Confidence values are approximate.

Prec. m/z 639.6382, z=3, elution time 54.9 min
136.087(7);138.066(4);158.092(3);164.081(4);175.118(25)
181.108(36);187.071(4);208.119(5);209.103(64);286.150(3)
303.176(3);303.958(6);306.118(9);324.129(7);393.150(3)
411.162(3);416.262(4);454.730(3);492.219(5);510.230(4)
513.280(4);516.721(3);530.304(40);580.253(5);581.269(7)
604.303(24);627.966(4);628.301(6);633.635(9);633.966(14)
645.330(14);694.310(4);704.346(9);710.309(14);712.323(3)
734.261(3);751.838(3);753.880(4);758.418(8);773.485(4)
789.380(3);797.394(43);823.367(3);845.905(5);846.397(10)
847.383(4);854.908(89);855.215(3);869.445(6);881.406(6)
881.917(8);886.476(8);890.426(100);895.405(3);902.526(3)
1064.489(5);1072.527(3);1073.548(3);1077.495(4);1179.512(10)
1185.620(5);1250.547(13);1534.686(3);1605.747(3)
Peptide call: HADSVAELGEQIDNLQR and a sodium ion in place of a proton (+21.982 Da), position not fixed by the fragments [0.90]
Precursor neutral mass: 1915.893 Da
Ions assigned: y16++ = 890.426, y15++ = 854.908, b2 = 209.103, y14++ = 797.394, y4 = 530.304, a2 = 181.108, y1 = 175.118, y5 = 645.330, precursor-NH3+++ = 633.966, y15-NH3++ = 846.397, b3-H2O = 306.118, y12++ = 704.346, precursor-H2O+++ = 633.635, y16-NH3++ = 881.917, y7 = 886.476, y6 = 758.418, b3 = 324.129, b6 = 581.269, y7-NH3 = 869.445, y5-NH3 = 628.301, b11++ = 580.253, y15-H2O++ = 845.905, y10 = 1185.620, b5-H2O = 492.219, y13++ = 753.880, y4-NH3 = 513.280, y3 = 416.262, b13++ = 694.310, int. AD = 187.071, b5 = 510.230, b4-H2O = 393.150, y9 = 1072.527, y2 = 303.176, b4 = 411.162, y1-NH3 = 158.092, y2-NH3 = 286.150

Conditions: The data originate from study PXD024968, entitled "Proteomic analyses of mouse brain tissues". Species: Mus musculus. The peptides come from proteins digested with trypsin. Acquisition details: instrument Q Exactive HF, fragmentation HCD.